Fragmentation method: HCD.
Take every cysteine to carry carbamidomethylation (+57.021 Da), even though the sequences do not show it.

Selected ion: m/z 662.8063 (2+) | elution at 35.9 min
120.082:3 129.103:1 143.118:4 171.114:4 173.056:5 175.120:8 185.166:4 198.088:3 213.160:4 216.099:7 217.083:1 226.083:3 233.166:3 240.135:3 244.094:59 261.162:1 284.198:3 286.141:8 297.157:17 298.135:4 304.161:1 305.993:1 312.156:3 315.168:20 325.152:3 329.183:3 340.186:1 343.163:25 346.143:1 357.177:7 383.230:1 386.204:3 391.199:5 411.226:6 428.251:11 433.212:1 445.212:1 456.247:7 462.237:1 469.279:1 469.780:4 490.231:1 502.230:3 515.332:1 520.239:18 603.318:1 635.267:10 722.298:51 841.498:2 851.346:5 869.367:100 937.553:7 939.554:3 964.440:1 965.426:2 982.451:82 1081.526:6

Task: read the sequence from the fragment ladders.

The precursor has m/z 662.8063 and charge 2+, which gives a neutral mass of 1323.598 Da.

From the C-terminus, the y series, with water plus one proton (19.018) as its origin:
y1 175.120: +156.102 = R
y2 304.161: +129.041 = E
y3 391.199: +87.038 = S
y4 520.239: +129.040 = E
y5 635.267: +115.028 = D
y6 722.298: +87.031 = S
y7 869.367: +147.069 = F
y8 982.451: +113.084 = L/I
y9 1081.526: +99.075 = V
Delta mass, final y ion to intact peptide (MH+): 243.08 = a gap (could be D + Q, or E + N, in either order)

The b series goes from the N-terminus, and its starting value is a proton (1.007):
b2 173.056: +172.049 = a gap (could be D + G, in either order)
b3 244.094: +71.038 = A
b4 343.163: +99.069 = V
b5 456.247: +113.084 = L/I
b6 603.318: +147.071 = F

These steps get as far as {172.049}AVLFSDESER, leaving the gaps open. Any L could be I.

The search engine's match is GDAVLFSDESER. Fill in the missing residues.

172.049 = GD (calculated 172.048)
Total: 1323.594 Da calculated, 1323.598 Da from the precursor.

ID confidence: near certain
Ion assignments: 869.367 is y7; 982.451 is y8; 244.094 is b3; 722.298 is y6; 343.163 is b4; 315.168 is a4; 520.239 is y4; 428.251 is a5; 635.267 is y5; 175.120 is y1; 286.141 is internal DAV; 456.247 is b5; 216.099 is a3; 1081.526 is y9; 391.199 is y3; 173.056 is b2; 143.118 is internal AV-28; 213.160 is internal VL; 185.166 is internal VL-28; 171.114 is internal AV; 226.083 is b3-18; 284.198 is internal AVL; 233.166 is internal LF-28; 325.152 is b4-18; 120.082 is Imm-F; 502.230 is y4-18; 965.426 is y8-17; 964.440 is y8-18; 304.161 is y2; 261.162 is internal LF; 217.083 is internal ES; 603.318 is b6